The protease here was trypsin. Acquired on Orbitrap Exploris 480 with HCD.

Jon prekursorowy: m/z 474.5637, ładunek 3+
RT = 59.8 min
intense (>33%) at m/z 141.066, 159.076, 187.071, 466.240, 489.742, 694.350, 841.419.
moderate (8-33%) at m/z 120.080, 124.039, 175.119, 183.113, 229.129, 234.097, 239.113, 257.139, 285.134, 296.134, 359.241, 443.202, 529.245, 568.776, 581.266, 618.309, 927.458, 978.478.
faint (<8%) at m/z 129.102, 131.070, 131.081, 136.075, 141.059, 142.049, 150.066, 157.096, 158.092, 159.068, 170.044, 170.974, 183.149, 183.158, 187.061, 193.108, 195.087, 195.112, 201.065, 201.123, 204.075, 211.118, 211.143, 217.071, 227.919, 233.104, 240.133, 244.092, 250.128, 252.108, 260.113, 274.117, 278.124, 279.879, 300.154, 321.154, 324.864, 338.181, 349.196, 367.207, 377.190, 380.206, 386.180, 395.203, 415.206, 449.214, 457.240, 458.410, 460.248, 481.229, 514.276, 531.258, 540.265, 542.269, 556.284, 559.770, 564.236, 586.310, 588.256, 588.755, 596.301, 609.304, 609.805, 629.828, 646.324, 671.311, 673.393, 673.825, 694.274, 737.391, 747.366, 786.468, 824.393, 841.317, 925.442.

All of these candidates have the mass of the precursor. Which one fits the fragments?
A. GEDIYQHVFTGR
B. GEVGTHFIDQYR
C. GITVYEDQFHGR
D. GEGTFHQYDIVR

Option: B; peptide: GEVGTHFIDQYR. Matched b and y ions by option: 3 for A, 12 for B, 1 for C and 4 for D.

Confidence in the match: 99%
Peaks accounted for:
- immonium F, 120.080
- internal VG-CO, 129.102
- immonium Y, 136.075
- internal VG, 157.096
- y1-NH3, 158.092
- a2, 159.076
- y1, 175.119
- b2, 187.071
- internal TH-CO, 211.118
- internal TH, 239.113
- internal DQ, 244.092
- internal HF-CO, 257.139
- internal GTH-H2O, 278.124
- internal HF, 285.134
- internal GTH, 296.134
- y2-NH3, 321.154
- y2, 338.181
- internal THF, 386.180
- internal VGTH, 395.203
- internal GTHF, 443.202
- y3-NH3, 449.214
- y3, 466.240
- y7-NH3^2, 481.229
- y7^2, 489.742
- y8-H2O^2, 531.258
- y8^2, 540.265
- y9-H2O^2, 559.770
- y4-NH3, 564.236
- y9^2, 568.776
- b6, 581.266
- y10-H2O^2, 609.304
- y10-H2O^2 M+1, 609.805
- y10^2, 618.309
- y11-H2O^2, 673.825
- y5, 694.350
- y6-NH3, 824.393
- b8, 841.419
- y7, 978.478